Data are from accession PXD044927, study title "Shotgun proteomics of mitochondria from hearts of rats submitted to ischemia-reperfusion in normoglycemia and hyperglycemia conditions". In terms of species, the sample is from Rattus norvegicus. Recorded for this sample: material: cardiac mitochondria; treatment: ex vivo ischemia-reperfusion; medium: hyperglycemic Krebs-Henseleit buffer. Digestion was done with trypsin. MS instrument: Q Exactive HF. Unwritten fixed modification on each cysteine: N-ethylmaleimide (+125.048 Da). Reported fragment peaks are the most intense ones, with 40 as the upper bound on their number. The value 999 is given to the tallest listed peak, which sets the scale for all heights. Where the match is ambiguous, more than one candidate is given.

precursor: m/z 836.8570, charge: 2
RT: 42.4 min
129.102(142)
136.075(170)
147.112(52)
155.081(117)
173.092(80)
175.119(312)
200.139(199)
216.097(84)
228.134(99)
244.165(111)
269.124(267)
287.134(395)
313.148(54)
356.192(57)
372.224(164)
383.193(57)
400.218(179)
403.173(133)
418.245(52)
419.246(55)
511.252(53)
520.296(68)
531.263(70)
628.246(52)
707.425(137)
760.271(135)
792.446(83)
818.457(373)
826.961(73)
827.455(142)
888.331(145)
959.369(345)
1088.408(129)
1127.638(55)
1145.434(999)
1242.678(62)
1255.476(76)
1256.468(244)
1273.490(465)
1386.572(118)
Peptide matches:
1. ATNLQGEAQCECR	almost certain, 99%
Chemical formula: C66H105N21O26S2; Error: +0.8 ppm; Matched intensity: 74%; Backbone bonds with an ion: 10 of 12; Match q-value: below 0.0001; Protein: Myosin-binding protein C, cardiac-type (Mybpc3, P56741); Position in protein: 1255-1267; Measured neutral mass: 1671.699 Da; Residues the ladder does not order: A1-T2, C10-E11
What each peak is:
mz,ion
155.081,b2-18
173.092,b2
175.119,y1
200.139,int NL-28
216.097,int TN
228.134,int NL
269.124,b3-18
287.134,b3
356.192,int NLQ
372.224,a4
383.193,b4-17
400.218,b4
403.173,y2
511.252,b5-17
628.246,y9-18^2
760.271,y4
888.331,y5
959.369,y6
1088.408,y7
1145.434,y8
1255.476,y9-18
1256.468,y9-17
1273.490,y9
1386.572,y10